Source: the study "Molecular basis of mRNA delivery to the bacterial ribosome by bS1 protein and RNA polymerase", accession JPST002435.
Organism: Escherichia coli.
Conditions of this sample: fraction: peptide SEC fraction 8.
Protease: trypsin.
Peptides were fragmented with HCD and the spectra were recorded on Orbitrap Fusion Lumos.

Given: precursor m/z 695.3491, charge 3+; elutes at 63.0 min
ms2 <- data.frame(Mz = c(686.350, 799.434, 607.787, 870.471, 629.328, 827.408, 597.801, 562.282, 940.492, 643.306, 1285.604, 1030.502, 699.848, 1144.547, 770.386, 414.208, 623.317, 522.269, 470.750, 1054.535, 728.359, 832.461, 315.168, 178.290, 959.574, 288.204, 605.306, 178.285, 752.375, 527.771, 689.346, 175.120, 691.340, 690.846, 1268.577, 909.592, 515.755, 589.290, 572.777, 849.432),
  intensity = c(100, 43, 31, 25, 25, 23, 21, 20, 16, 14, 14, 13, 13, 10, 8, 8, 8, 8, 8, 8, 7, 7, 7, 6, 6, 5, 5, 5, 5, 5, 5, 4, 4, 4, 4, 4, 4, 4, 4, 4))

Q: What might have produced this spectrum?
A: HAEALTFGLNC[Carbamidomethyl]ALGPDELR
Est. probability: 0.99

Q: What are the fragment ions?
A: 175.120 y1 | 288.204 y2 | 315.168 y5²⁺ | 414.208 b8²⁺ | 470.750 b9²⁺ | 515.755 y9²⁺ | 522.269 b5 | 527.771 b10²⁺ | 572.777 y10²⁺ | 605.306 b6-H2O | 607.787 b11²⁺ | 623.317 b6 | 629.328 y5 | 643.306 b12²⁺ | 686.350 y6 | 689.346 parent-H2O³⁺ | 690.846 b13-H2O²⁺ | 691.340 b13-NH3²⁺ | 699.848 b13²⁺ | 728.359 b14²⁺ | 752.375 b7-H2O | 770.386 b7 | 799.434 y7 | 827.408 b8 | 870.471 y8 | 940.492 b9 | 1030.502 y9 | 1054.535 b10 | 1144.547 y10 | 1268.577 b12-NH3 | 1285.604 b12

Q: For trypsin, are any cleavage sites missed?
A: No site was missed.

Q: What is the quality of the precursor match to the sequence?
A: The calculated m/z is 695.3458, so the error is +4.7 ppm.